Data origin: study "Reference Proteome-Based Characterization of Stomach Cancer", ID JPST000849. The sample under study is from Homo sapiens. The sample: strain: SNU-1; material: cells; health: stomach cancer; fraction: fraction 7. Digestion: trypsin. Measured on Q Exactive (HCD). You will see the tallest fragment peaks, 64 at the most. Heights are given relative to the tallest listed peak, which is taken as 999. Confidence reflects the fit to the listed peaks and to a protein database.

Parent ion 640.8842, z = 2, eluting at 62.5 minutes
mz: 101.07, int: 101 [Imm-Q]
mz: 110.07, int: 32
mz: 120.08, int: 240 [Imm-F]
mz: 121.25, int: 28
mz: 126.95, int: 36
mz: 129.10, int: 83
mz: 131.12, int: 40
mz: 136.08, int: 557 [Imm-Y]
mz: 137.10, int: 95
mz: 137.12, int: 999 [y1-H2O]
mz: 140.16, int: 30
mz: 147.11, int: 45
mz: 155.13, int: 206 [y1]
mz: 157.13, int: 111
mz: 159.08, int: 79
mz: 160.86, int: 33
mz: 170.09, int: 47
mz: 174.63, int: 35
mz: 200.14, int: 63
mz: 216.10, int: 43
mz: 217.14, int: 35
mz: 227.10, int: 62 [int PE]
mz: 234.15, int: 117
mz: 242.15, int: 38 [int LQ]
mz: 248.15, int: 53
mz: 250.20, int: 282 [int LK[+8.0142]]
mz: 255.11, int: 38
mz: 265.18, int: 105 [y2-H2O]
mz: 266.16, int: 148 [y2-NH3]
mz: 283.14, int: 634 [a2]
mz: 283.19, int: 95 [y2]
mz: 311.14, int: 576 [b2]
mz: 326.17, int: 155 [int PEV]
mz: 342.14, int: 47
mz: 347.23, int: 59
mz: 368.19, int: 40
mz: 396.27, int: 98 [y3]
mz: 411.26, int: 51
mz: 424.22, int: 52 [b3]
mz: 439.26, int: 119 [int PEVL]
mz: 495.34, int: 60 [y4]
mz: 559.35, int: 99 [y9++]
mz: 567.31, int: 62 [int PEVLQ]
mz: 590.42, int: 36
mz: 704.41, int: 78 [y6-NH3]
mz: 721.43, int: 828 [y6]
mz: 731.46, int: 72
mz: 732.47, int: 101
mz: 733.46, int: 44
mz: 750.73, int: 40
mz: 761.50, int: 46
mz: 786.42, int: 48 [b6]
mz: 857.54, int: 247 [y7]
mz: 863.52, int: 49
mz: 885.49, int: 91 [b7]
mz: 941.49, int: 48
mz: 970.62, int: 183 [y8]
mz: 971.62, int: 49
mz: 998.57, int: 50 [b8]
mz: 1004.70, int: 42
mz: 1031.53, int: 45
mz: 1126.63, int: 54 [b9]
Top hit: YFLK[+8.0142]PEVLQK[+8.0142], 99%
Precursor error: +2.1 ppm | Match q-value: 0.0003 | Source protein: Neutral cholesterol ester hydrolase 1 (NCEH1, Q6PIU2) | Taxon: Homo sapiens